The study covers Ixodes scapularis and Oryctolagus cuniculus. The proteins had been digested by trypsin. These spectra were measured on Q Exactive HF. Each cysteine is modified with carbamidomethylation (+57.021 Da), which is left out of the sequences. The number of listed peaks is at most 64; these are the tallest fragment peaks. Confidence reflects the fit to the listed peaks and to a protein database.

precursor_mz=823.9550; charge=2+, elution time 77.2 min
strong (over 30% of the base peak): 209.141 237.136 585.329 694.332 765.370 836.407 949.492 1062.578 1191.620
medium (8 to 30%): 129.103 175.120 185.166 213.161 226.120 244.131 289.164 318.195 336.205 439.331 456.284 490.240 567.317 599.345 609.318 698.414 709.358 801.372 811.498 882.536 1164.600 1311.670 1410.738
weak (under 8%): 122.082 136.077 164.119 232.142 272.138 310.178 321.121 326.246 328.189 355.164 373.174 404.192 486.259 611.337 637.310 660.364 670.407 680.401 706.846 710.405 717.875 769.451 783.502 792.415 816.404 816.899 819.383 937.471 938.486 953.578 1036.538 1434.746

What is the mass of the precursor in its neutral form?
1645.895 Da, obtained as 2 × (m/z − 1.00728).

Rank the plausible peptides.
1. LVDKELIAAGFSNNR (99%)

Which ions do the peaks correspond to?
y1 at 175.120, a2 at 185.166, b2 at 213.161, internal DK at 244.131, y2-17 at 272.138, y2 at 289.164, b3-18 at 310.178, b3 at 328.189, internal DKE-18 at 355.164, internal DKE at 373.174, b4 at 456.284, internal DKEL at 486.259, y4 at 490.240, b5-18 at 567.317, b5 at 585.329, y5 at 637.310, y12^2+ at 660.364, b6-18 at 680.401, y6 at 694.332, b6 at 698.414, y13-17^2+ at 709.358, y13^2+ at 717.875, y7 at 765.370, a7 at 783.502, b7 at 811.498, y8-17 at 819.383, y8 at 836.407, b8 at 882.536, y9 at 949.492, b9 at 953.578, y10 at 1062.578, y11 at 1191.620, y13 at 1434.746